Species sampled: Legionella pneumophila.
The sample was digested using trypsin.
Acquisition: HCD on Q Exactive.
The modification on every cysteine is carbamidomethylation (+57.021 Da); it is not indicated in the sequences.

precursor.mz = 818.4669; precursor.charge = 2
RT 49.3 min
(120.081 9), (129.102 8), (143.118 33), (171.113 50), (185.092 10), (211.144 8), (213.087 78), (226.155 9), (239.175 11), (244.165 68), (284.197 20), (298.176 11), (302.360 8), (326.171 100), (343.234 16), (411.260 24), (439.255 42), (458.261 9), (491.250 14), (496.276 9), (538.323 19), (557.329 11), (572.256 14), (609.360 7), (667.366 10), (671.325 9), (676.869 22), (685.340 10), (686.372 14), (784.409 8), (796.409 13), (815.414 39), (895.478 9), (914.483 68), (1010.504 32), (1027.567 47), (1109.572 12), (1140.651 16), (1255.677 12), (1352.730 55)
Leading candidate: GIIPDIIVEEVDVPK, firm, 99%
Modifications: none
Molecular formula: C75H126N16O24
Monoisotopic mass: 1634.9131 Da
Error: +3.8 ppm
Intensity explained: 81%
Backbone bonds with an ion: 12 of 14
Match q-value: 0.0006
Observed mass: 1634.919 Da
Stretches of unproven order: G1-I2, P14-K15
Annotation: 244.165 is y2+, 343.234 is y3+, 458.261 is y4+, 557.329 is y5+, 686.372 is y6+, 815.414 is y7+, 914.483 is y8+, 1027.567 is y9+, 1140.651 is y10+, 1255.677 is y11+, 1352.730 is y12+, 676.869 is y12++, 171.113 is b2+, 284.197 is b3+, 496.276 is b5+, 609.360 is b6+, 129.102 is y1-H2O+, 226.155 is y2-H2O+, 143.118 is a2+, 185.092 is int. PD-CO, 211.144 is int. IP, 213.087 is int. PD, 326.171 is int. IPD, 439.255 is int. IIPD, 538.323 is int. PDIIV, 667.366 is int. PDIIVE